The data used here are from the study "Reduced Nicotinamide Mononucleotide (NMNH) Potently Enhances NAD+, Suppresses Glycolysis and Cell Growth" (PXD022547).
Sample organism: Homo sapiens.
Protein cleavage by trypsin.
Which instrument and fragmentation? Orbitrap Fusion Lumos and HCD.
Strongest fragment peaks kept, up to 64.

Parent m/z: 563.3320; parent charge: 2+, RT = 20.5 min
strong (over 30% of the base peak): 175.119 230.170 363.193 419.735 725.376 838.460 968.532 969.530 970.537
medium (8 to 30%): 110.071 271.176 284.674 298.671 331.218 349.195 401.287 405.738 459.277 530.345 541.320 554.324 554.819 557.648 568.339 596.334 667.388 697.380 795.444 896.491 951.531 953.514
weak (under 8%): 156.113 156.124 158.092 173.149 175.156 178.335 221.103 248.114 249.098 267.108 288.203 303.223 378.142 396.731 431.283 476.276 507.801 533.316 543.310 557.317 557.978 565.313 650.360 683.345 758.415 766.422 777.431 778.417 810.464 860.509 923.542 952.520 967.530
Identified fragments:
175.12  y(1) +R
288.20  y(2) +L
401.29  y(3) +I
667.39  y(5) +HE
795.44  y(6) +Q
331.22  b(1) +[TMT6plex]-T
459.28  b(2) +Q
596.33  b(3) +H
725.38  b(4) +E
363.19  b(4)(2+)
838.46  b(5) +I
419.74  b(5)(2+)
476.28  b(6)(2+) +L
158.09  y(1)-NH3
271.18  y(2)-NH3
650.36  y(5)-NH3
777.43  y(6)-H2O
778.42  y(6)-NH3
303.22  a(1)
431.28  a(2)
568.34  a(3)
697.38  a(4)
810.46  a(5)
554.32  prec-H2O(2+)
554.82  prec-NH3(2+)
249.10  int. HE-H2O
267.11  int. HE
110.07  immonium H
230.17  whole tag
Peptide call: [TMT6plex]-TQHEILR (prob. 0.99)
Modifications: a TMT 6/10/11-plex tag on the N-terminus | Monoisotopic mass: 1124.6505 Da | Precursor mass error: -0.9 ppm | Share of listed intensity explained: 57% | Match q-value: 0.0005 | Protein: Protein ERGIC-53 (LMAN1, P49257) | Protein's organism: Homo sapiens